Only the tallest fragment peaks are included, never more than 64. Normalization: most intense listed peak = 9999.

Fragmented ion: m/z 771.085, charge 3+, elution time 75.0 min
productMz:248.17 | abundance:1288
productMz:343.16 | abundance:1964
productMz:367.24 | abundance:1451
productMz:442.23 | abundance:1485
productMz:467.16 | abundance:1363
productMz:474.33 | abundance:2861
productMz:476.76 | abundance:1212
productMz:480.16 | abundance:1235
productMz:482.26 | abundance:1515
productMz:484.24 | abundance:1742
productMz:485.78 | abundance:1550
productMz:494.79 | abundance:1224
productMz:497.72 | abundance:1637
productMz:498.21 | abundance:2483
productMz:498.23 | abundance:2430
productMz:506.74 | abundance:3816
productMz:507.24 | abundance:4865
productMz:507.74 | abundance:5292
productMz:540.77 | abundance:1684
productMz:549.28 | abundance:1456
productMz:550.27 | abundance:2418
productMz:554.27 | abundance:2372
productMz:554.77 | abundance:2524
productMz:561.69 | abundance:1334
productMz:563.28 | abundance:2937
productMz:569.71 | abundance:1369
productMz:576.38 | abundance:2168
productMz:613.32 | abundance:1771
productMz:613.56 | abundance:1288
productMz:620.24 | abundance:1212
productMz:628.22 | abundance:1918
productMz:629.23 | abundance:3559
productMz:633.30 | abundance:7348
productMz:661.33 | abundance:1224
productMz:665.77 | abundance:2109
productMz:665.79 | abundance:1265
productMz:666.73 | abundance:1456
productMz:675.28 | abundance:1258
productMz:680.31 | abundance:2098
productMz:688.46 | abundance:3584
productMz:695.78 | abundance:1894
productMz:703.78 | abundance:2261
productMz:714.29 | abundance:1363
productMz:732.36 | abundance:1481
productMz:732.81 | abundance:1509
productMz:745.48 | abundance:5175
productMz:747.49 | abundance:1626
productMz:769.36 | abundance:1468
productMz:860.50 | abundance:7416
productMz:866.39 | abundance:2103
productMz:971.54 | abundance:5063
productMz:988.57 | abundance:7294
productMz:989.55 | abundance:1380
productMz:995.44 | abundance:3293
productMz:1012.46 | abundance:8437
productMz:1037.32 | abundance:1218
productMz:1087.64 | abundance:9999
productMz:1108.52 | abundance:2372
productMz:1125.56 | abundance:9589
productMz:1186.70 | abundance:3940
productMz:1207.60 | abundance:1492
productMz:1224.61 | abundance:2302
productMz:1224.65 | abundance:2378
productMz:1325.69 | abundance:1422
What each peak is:
343.16 → int(VQD)
442.23 → int(VVQD)
474.33 → y4
485.78 → y9-H2O²⁺
494.79 → y9²⁺
497.72 → b7-H2O²⁺
506.74 → b7²⁺
507.24 → b7²⁺ 13C
507.74 → b7²⁺ 13C2
550.27 → b4
554.27 → b8-H2O²⁺
554.77 → b8-NH3²⁺
563.28 → b8²⁺
680.31 → b5-NH3
688.46 → y6
745.48 → y7
860.50 → y8
866.39 → b6-NH3
971.54 → y9-NH3
988.57 → y9
995.44 → b7-NH3
1012.46 → b7
1087.64 → y10
1108.52 → b8-NH3
1125.56 → b8
1186.70 → y11
1207.60 → b9-NH3
1224.61 → b9
Candidate: QLNH[+57.0215]FWEIVVQDGITLITK
ID confidence: 50%
Measured neutral mass: 2310.233 Da

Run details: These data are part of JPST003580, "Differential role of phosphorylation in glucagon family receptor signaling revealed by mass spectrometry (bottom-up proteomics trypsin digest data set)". Material from Homo sapiens was analysed. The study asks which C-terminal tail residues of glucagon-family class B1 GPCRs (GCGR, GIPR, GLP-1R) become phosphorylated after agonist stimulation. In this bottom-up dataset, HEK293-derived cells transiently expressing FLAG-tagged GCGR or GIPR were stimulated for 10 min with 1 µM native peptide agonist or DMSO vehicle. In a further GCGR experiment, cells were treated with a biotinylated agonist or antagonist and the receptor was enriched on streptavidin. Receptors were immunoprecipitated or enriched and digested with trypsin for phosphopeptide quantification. Sample details: strain: FreeStyle 293-F; material: cells; treatment: vehicle (DMSO); time: 10 min. The digestion used trypsin.